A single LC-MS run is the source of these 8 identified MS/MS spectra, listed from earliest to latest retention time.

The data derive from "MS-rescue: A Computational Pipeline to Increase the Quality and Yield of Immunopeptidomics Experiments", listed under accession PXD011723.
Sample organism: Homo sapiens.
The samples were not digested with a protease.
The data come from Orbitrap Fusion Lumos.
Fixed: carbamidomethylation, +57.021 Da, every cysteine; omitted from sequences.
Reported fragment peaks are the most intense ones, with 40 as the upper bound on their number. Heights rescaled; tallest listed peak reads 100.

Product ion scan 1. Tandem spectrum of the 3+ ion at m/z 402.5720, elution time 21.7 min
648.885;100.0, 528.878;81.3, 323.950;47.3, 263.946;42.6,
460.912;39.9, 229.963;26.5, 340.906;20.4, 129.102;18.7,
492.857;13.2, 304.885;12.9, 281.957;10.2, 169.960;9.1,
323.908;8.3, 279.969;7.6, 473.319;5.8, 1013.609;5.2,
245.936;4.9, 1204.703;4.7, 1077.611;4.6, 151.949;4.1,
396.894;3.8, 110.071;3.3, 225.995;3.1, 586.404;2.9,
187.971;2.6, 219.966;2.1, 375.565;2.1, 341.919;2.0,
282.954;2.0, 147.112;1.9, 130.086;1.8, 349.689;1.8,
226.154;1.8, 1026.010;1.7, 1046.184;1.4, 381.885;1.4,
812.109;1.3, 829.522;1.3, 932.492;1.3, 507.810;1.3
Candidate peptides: {"KTM[+15.9949]DKIIRGK": "good, 90%"}
Neutral mass: 1204.694 Da; Order taken from the database: T2-M3, D4-K5, I7-G9
Assigned peaks: y1 +K (147.11); y4 +IRG (473.32); y5 +I (586.40); y7 +DK (829.52); y9 +TM[+15.9949] (1077.61); y1-H2O (129.10); y1-NH3 (130.09); y9-CH4SO (1013.61); parent-NH3^3+ (396.89)

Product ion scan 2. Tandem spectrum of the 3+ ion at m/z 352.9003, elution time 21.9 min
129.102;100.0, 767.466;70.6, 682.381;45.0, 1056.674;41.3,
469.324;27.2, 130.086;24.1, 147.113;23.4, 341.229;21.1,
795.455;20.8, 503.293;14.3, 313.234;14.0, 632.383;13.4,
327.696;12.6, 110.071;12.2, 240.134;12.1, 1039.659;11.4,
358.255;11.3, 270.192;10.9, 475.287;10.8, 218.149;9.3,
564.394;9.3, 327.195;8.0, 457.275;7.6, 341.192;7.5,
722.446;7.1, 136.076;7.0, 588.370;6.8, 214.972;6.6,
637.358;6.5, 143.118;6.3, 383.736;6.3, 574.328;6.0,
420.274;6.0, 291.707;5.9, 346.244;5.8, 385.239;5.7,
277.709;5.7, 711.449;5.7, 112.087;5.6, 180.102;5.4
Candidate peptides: {"RIAKLEKAK": "firm, 99%"}
Neutral mass: 1055.679 Da; Order taken from the database: R1-I2
Assigned peaks: y1 +K (147.11); y2 +A (218.15); y3 +K (346.24); y4 +E (475.29); y5 +L (588.37); b2 +RI (270.19); b3 +A (341.23); b4 +K (469.32); b5^2+ +L (291.71); b6 +E (711.45); b7^2+ +K (420.27); y1-H2O (129.10); y1-NH3 (130.09); y4-H2O (457.28); b5-H2O (564.39); a3 (313.23); imm. R-NH3 (112.09)

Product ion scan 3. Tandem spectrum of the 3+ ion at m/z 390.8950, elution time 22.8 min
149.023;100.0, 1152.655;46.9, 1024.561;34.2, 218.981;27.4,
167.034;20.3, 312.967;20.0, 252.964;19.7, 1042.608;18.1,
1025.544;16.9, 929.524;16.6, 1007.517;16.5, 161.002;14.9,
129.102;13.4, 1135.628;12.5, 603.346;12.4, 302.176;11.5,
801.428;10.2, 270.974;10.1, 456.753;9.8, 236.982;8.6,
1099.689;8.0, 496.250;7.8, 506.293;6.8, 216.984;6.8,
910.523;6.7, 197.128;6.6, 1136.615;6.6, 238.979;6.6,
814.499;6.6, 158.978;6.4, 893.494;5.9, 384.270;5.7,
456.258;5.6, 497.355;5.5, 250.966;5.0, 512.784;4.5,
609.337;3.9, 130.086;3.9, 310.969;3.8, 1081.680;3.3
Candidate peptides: {"QLDRIQRNK": "firm, 99%"}
Neutral mass: 1169.663 Da; Order taken from the database: R4-R7
Assigned peaks: y6 (814.50); y7 +D (929.52); y8 +L (1042.61); b7 (910.52); b8 +N (1024.56); b8^2+ (512.78); y1-H2O (129.10); y1-NH3 (130.09); y7-H2O^2+ (456.26); y7-NH3^2+ (456.75); b4-NH3 (496.25); b5-NH3 (609.34); b7-NH3 (893.49)

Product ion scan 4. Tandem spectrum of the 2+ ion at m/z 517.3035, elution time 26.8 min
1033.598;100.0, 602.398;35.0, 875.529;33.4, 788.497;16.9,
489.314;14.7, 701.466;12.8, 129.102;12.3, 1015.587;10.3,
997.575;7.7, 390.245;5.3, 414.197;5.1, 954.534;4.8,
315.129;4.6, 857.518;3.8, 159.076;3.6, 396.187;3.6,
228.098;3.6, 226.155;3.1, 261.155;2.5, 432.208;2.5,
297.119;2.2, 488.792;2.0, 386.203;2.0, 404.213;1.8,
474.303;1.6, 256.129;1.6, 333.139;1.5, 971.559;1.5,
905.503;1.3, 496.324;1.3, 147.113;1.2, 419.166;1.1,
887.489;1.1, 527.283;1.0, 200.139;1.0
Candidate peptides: {"GTSSVIVSRK": "firm, 99%"}
Neutral mass: 1032.592 Da; Order taken from the database: S8-R9
Assigned peaks: y1 +K (147.11); y3 +SR (390.25); y4 +V (489.31); y5 +I (602.40); y6 +V (701.47); y7 +S (788.50); y8 +S (875.53); y9^2+ +T (488.79); b2 +GT (159.08); b4 +SS (333.14); b5 +V (432.21); b9 (887.49); y1-H2O (129.10); y8-H2O (857.52); b3-H2O (228.10); b4-H2O (315.13); b5-H2O (414.20); b6-H2O (527.28); a5 (404.21); parent (1033.60)

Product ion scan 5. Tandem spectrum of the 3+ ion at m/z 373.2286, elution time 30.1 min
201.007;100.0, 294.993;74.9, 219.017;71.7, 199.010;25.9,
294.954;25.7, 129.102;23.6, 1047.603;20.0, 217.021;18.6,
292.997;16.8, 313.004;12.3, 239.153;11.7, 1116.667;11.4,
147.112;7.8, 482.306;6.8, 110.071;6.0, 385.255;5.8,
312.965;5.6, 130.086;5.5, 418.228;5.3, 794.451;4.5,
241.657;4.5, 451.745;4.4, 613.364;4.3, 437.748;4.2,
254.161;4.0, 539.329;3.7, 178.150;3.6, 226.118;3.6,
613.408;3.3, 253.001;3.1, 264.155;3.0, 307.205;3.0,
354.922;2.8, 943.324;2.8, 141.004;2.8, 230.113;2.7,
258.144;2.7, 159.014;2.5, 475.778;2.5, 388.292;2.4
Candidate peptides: {"KTQFPQLKK": "good, 90%"}
Neutral mass: 1116.664 Da; Order taken from the database: K1-Q3, P5-Q6, L7-K8
Assigned peaks: y1 +K (147.11); y3 +LK (388.29); y5 +PQ (613.41); y5^2+ (307.21); y6^3+ +F (254.16); y1-H2O (129.10); y1-NH3 (130.09)

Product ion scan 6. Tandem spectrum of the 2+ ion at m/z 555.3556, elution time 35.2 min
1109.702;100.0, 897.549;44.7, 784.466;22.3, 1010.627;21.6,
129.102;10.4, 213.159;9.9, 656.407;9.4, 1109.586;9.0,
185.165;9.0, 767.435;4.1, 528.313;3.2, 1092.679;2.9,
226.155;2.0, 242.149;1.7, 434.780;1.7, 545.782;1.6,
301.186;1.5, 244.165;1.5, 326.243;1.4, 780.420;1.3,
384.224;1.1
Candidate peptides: {"VLIQKNLGPK": "firm, 99%"}
Neutral mass: 1108.697 Da; Order taken from the database: N6-L7, P9-K10
Assigned peaks: y2 +PK (244.17); y3 +G (301.19); y5 +NL (528.31); y6 +K (656.41); y7 +Q (784.47); y8 +I (897.55); y9 +L (1010.63); b2 +VL (213.16); b3 +I (326.24); y1-H2O (129.10); y2-H2O (226.16); y7-NH3 (767.44); y7-NH3^2+ (384.22); a2 (185.17); parent (1109.70); int(IQ) (242.15)

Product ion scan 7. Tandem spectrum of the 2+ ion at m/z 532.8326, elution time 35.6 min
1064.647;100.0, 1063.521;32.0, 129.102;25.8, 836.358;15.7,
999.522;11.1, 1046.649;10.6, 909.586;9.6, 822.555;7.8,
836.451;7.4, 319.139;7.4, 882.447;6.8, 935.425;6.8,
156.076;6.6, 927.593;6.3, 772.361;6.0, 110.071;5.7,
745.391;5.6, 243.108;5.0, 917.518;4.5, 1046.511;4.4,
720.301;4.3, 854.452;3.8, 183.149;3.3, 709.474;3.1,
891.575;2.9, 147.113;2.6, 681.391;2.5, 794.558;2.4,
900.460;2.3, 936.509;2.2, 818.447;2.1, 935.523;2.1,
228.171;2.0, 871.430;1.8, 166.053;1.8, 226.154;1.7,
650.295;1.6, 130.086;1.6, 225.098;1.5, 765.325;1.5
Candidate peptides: {"RTLPKILSH": "good, 90%"}
Neutral mass: 1063.651 Da; Order taken from the database: R1-I6
Assigned peaks: y1 +H (156.08); y2 +S (243.11); b6 (709.47); b7 +L (822.56); b8 +S (909.59); y2-H2O (225.10); b8-H2O (891.58); a7 (794.56); imm. H (110.07)
Probably co-isolated: KVADM[+15.9949]ALHY, charge 2, m/z 532.27; its peaks: b2 (228.17); y2 (319.14); y5 (650.30); b7 (745.39); y6 (765.33); y7 (836.36); b8 (882.45); y8 (935.43)

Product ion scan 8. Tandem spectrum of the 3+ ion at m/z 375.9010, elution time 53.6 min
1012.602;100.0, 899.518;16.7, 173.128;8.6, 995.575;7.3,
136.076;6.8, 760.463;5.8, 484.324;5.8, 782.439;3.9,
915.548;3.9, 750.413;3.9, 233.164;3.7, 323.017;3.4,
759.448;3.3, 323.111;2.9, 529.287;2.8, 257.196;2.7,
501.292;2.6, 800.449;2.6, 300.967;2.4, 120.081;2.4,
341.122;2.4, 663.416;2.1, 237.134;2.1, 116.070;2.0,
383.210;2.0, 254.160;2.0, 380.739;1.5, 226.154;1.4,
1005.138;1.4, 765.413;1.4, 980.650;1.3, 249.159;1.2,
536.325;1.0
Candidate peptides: {"LPRFQPRVL": "good, 95%"}
Neutral mass: 1124.681 Da; Order taken from the database: F4-Q5, P6-L9
Assigned peaks: y4 (484.32); y6 +FQ (759.45); y7 +R (915.55); y8 +P (1012.60); y8-NH3 (995.58); int(PR) (254.16); int(PRFQ) (529.29); int(PRFQPR) (782.44); imm. F (120.08)